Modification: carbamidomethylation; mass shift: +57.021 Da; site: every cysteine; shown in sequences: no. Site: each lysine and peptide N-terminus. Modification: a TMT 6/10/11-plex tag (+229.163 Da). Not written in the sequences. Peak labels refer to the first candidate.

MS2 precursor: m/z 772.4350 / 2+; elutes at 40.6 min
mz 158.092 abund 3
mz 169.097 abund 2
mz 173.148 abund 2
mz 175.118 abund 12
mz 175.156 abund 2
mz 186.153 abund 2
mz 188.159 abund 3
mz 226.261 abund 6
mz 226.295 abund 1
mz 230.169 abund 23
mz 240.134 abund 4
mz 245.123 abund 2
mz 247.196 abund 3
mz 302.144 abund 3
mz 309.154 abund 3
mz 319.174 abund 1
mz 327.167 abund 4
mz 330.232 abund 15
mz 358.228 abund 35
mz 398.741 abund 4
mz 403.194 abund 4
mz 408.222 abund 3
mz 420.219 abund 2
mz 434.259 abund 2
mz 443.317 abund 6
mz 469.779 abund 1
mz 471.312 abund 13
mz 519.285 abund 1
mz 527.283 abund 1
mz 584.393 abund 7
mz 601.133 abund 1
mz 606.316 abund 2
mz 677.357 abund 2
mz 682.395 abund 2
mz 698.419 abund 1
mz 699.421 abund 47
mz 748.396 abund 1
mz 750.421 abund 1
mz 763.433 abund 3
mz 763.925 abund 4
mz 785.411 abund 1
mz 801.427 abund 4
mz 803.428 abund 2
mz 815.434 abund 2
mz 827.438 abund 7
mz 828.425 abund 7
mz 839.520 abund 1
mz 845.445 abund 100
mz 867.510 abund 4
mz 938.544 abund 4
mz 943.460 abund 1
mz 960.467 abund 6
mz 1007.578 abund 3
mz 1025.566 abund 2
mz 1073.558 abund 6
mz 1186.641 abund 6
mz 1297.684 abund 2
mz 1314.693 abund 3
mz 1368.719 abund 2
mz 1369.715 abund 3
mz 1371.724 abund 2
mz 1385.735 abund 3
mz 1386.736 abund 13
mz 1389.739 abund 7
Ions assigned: [(158.092, "y1-17"), (169.097, "internal PA"), (175.118, "y1"), (230.169, "whole tag"), (240.134, "internal PAA"), (245.123, "y2-17"), (302.144, "y3-17"), (319.174, "y3"), (327.167, "internal PAAS"), (330.232, "a1"), (358.228, "b1"), (403.194, "y4-17"), (420.219, "y4"), (443.317, "a2"), (471.312, "b2"), (519.285, "y5"), (527.283, "internal PAASVT"), (584.393, "b3"), (606.316, "y6"), (677.357, "y7"), (682.395, "b4-17"), (699.421, "b4"), (748.396, "y8"), (763.433, "precursor-18(2+)"), (763.925, "precursor-17(2+)"), (827.438, "y9-18"), (828.425, "y9-17"), (839.520, "a6"), (845.445, "y9"), (867.510, "b6"), (938.544, "b7"), (943.460, "y10-17"), (960.467, "y10"), (1007.578, "b8-18"), (1025.566, "b8"), (1073.558, "y11"), (1186.641, "y12")]
Leading candidate: QILDPAASVTGSR (99%)
Modified residues: only the fixed ones
Monoisotopic mass: 1542.8569 Da
Share of listed intensity explained: 82%
Protein match: Proliferation marker protein Ki-67 (MKI67, P46013)
Organism: Homo sapiens
Precursor neutral mass: 1542.855 Da

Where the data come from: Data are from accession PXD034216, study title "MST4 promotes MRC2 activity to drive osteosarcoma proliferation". Species of origin: Homo sapiens. Conditions of this sample: strain: SaOS-2; material: osteosarcoma cells; tmt mix: MST4 overexpression and empty vector control, three replicates each. Proteins were digested with trypsin. The measurements used Orbitrap Fusion as the mass spectrometer and HCD for fragmentation.